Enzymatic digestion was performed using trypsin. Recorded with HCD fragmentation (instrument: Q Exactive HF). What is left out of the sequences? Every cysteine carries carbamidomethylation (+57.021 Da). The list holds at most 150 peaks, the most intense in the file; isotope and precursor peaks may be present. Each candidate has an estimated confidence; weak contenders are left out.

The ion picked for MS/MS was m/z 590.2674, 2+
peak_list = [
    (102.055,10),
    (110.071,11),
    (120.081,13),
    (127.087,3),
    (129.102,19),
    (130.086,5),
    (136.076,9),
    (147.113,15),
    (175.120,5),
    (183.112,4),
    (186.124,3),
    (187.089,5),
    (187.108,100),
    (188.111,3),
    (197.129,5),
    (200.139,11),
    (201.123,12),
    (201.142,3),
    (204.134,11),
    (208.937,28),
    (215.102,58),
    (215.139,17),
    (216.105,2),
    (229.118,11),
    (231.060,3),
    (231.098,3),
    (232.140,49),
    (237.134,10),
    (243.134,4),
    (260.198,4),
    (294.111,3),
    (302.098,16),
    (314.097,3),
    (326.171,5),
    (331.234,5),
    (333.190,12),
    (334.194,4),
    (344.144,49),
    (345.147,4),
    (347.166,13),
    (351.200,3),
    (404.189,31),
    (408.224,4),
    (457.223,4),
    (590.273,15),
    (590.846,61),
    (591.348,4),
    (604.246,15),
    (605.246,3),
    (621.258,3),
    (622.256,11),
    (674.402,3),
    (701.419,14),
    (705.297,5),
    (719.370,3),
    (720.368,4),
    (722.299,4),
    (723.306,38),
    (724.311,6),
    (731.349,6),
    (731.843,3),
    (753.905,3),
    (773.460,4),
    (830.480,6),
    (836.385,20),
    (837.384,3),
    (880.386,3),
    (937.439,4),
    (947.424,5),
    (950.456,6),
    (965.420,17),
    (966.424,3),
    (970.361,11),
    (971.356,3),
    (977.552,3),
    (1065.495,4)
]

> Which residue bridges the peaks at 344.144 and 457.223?
The gap equals 113.079 and corresponds to leucine or isoleucine (L/I), which has a residue mass of 113.084.

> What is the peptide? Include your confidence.
DVEITW(+31.99)GDGR 90%

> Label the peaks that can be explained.
imm. E (102.055), y1 (175.120), a2 (187.108), a2 isotope (188.111), int. IT-H2O (197.129), int. VE-CO (201.123), b2 (215.102), int. IT (215.139), b2 isotope (216.105), int. VE (229.118), y2 (232.140), int. EI (243.134), b3 (344.144), b3 isotope (345.147), y3 (347.166), y4 (404.189), b4 (457.223), y5-H2O (604.246), y5-H2O isotope (605.246), y5 (622.256), y6-H2O (705.297), y6 (723.306), y6 isotope (724.311), y7 (836.385), y7 isotope (837.384), y8-H2O (947.424), y8 (965.420), y8 isotope (966.424)

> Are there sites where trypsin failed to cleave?
Zero.

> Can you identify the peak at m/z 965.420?
Peak m/z 965.420 -> y8: the last 8 residues (EITWGDGR), charge 1+.

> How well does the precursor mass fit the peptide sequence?
The calculated m/z comes out at 590.2675, for an error of -0.1 ppm.

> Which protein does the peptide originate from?
Xyloglucan endotransglucosylase/hydrolase protein 22 (XTH22, Q38857), residues 26 to 35; it is shared, with other genes numbering 3.